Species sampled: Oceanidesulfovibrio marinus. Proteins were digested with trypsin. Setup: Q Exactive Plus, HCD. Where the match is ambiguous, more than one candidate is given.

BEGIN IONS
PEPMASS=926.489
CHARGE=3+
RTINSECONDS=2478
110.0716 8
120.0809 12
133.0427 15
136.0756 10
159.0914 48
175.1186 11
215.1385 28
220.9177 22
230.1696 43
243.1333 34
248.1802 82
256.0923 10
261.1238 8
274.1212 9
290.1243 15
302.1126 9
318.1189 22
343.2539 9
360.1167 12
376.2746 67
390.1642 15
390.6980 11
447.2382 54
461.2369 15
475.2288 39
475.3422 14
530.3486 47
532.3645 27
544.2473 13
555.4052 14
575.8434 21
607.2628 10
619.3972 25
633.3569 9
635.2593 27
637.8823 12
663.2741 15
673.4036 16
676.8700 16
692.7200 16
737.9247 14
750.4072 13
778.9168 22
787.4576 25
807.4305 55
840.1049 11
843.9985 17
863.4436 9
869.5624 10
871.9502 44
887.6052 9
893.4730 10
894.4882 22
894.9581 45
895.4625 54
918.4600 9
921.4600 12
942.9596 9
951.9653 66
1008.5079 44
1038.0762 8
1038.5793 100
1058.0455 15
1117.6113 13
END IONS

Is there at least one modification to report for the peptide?
Yes, the following: a TMT 6/10/11-plex tag on K17 and a TMT 6/10/11-plex tag on K20.

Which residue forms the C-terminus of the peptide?
Lysine, symbol K.

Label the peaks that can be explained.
{"y1 +K(+229.16)": 376.2746, "y3 +PG": 530.3486, "y4 +K(+229.16)": 887.6052, "y7++ +SHY": 637.8823, "y8++ +A": 673.4036, "y9++ +E": 737.9247, "y10++ +V": 787.4576, "y11++ +I": 843.9985, "y14++ +PYE": 1038.5793, "y16++ +GT": 1117.6113, "b2 +IE": 243.1333, "a2": 215.1385, "int PYE": 390.1642, "H immonium": 110.0716, "Y immonium": 136.0756, "W immonium": 159.0914, "tag ion": 230.1696}

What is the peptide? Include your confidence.
IEWDGTPYEIVEASHYK(+229.16)PGK(+229.16) [very strong, 99%]

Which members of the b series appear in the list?
b2.

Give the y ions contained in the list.
y1, y3, y4, y7, y8, y9, y10, y11, y14 and y16.